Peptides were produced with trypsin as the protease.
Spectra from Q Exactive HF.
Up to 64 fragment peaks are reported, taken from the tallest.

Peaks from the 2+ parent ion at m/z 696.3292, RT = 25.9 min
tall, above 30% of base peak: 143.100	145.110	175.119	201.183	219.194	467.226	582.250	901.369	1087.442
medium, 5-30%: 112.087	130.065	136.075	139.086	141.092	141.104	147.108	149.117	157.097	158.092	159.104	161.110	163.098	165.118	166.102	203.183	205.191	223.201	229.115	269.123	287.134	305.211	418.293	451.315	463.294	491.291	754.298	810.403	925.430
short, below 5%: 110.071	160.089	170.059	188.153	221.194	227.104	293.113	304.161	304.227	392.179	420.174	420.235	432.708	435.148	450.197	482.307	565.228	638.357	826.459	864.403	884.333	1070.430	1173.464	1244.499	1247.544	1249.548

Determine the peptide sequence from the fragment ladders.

The 2+ precursor ion, m/z 696.3292, has neutral mass 1390.644 Da.

y fragments, read from the C-terminus, starting with one water and one proton (19.018):
y1 175.119: +156.101 = R
y2 304.161: +129.042 = E
y3 467.226: +163.065 = Y
y4 582.250: +115.024 = D
y6 754.298: +172.048 = a gap that fits D + G (order open)
y7 901.369: +147.071 = F
Final y -> MH+: 490.28 = W with the terminal +304.21

b series, read from the N-terminus, starting from a proton (1.007):
b1 491.291: +490.284 = W with the terminal +304.21
b2 638.357: +147.066 = F
b4 810.403: +172.046 = a gap that fits D + G (order open)
b5 925.430: +115.027 = D
From: last b ion; to: whole peptide (MH+ - H2O); difference: 448.21 = residues not identified by this step

Together the steps give (+304.21)-WF[172.046 Da]DYER, with each open stretch written as its mass.

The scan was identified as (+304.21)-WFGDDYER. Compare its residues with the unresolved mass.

GD weighs 172.048, for the gap of 172.046.
Calculated mass 1390.646 Da; observed 1390.644 Da.

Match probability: 0.99
Annotated peaks: 112.087 [immonium R-NH3]; 136.075 [immonium Y]; 158.092 [y1-NH3]; 175.119 [y1]; 287.134 [y2-NH3]; 304.161 [y2]; 305.211 [cleaved tag]; 435.148 [internal FGDD]; 450.197 [y3-NH3]; 463.294 [a1]; 467.226 [y3]; 491.291 [b1]; 565.228 [y4-NH3]; 582.250 [y4]; 638.357 [b2]; 754.298 [y6]; 810.403 [b4]; 884.333 [y7-NH3]; 901.369 [y7]; 925.430 [b5]